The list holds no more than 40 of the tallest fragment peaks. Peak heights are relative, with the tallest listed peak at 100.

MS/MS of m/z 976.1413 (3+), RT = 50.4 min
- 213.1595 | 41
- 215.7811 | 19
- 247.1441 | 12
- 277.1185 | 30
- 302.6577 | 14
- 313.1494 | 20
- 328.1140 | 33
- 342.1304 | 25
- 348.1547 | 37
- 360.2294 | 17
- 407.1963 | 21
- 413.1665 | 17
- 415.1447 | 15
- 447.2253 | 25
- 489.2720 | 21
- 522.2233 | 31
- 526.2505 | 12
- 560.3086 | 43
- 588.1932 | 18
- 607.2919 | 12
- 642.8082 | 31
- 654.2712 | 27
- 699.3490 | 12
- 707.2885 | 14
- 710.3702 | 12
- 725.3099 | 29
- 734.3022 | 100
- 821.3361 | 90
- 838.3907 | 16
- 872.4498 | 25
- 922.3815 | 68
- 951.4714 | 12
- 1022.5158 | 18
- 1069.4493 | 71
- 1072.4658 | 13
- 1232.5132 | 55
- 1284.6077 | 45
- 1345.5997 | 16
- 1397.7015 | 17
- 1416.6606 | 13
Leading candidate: IVFEAPNTPEDAILALYFTSPDDMEK
Reliability: near certain, 99%
Monoisotopic mass: 2925.3994 Da
Bond coverage: 15 of 25
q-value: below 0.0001
From protein: Calnexin (EmuJ_000875100, A0A068YFY2)
Residues: 47-72
Protein's organism: Echinococcus multilocularis
Observed mass: 2925.402 Da
Residues whose order the peaks leave open: I1-V2, P6-T8, P9-A12, L14-A15, P21-D22, M24-K26
Assigned peaks: y6 = 734.3022 | y7 = 821.3361 | y9 = 1069.4493 | y8 = 922.3815 | y10 = 1232.5132 | b12 = 1284.6077 | b5 = 560.3086 | b2 = 213.1595 | int(FEA) = 348.1547 | int(PDD) = 328.1140 | y4 = 522.2233 | int(FE) = 277.1185 | int(PNTPED) = 654.2712 | int(VFEA) = 447.2253 | b8 = 872.4498 | int(PED) = 342.1304 | y3 = 407.1963 | b4 = 489.2720 | int(PNT) = 313.1494 | int(PDDME) = 588.1932 | int(PEDA) = 413.1665 | b3 = 360.2294 | b13 = 1397.7015 | y11 = 1345.5997 | int(SPDD) = 415.1447 | int(PEDAI) = 526.2505 | int(VF) = 247.1441

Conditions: The biological source of the sample is Echinococcus multilocularis. Vesicle tissue lysed in 8 M urea, reduced, alkylated, short SDS-PAGE, lane cut into five slices, in-gel trypsin digestion; nanoLC C18 40-min gradient on Q Exactive, data-dependent top-10 label-free acquisition. The sample: material: metacestode vesicle tissue; method: nanoLC C18, Q Exactive, data-dependent label-free. Digestion enzyme: trypsin. Tandem mass spectra were obtained by HCD.